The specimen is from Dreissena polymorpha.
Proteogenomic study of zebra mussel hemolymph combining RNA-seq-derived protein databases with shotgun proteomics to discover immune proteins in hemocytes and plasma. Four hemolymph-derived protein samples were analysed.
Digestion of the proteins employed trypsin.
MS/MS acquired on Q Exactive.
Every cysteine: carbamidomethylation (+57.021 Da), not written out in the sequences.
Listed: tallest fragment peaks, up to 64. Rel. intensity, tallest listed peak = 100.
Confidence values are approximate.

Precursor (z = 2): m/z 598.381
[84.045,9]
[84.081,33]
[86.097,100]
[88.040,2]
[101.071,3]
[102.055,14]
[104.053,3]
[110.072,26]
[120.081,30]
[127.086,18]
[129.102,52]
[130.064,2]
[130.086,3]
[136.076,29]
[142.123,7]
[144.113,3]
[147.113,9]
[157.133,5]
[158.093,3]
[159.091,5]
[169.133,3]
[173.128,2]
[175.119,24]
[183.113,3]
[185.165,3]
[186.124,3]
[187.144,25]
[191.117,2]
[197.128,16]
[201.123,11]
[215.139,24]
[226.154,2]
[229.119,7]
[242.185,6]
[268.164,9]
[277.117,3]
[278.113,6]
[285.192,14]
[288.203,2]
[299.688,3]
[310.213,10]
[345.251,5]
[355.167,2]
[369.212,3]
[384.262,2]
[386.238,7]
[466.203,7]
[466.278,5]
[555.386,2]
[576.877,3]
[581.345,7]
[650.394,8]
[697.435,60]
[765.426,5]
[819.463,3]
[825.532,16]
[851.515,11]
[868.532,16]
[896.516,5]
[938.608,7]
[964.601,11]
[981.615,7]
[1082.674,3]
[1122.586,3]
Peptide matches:
* ITLK(carb)VPVNLR (0.90)
Modifications: carbamylation on K4 | Elemental formula: C54H98N16O14 | Calculated monoisotopic mass: 1194.7448 Da | Bond coverage: 7 of 9 | Protein: Heat shock 70 kDa protein (DPMN_116257, A0A9D4KMT0) | Order taken from the database: P6-N8
Assignments:
86.097  Imm-L/I
158.093  y1-NH3
175.119  y1
187.144  a2
197.128  b2-H2O
215.139  b2
285.192  internal-LK(carb)
288.203  y2
299.688  y5^2+
310.213  b3-H2O
384.262  internal-LK(carb)V
386.238  internal-TLK(carb)
581.345  y5-NH3
697.435  y6
851.515  y7-NH3
868.532  y7
964.601  y8-NH3
981.615  y8
1082.674  y9